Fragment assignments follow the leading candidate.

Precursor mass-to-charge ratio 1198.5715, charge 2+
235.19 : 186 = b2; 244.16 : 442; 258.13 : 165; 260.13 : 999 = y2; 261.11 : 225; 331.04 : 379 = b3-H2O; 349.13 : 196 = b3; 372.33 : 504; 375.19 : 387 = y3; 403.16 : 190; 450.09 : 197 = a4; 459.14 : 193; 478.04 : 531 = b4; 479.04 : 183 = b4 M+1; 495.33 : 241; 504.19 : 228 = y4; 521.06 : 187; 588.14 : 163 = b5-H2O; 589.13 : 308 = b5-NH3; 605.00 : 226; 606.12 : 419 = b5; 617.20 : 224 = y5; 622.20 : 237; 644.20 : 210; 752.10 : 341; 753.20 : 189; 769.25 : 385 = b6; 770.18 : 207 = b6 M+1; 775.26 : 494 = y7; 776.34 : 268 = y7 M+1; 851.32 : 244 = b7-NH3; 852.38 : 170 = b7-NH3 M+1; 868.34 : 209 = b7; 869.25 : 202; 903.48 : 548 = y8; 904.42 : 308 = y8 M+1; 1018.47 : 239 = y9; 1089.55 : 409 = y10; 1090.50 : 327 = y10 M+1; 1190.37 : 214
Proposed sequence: FSNEQYVFYEADKGTLEDIK, probability 99%
Modifications: none; Calculated mass: 2395.1220 Da; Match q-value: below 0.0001; Precursor neutral mass: 2395.128 Da

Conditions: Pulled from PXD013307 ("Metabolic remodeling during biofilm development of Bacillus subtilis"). Sample species: Bacillus subtilis subsp. subtilis NCIB 3610 = ATCC 6051 = DSM 10. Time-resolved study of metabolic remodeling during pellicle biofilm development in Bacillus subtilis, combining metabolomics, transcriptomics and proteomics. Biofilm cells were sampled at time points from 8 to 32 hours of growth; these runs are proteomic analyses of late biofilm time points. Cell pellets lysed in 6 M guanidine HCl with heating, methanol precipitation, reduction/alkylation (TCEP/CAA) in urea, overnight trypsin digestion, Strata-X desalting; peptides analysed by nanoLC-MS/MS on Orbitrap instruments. Sample conditions: strain: NCIB 3610; material: pellicle biofilm cells; time: 28 h. Proteolytic enzyme: trypsin. Fragmentation: HCD. Low-resolution MS/MS; allow 0.5 m/z on fragment masses.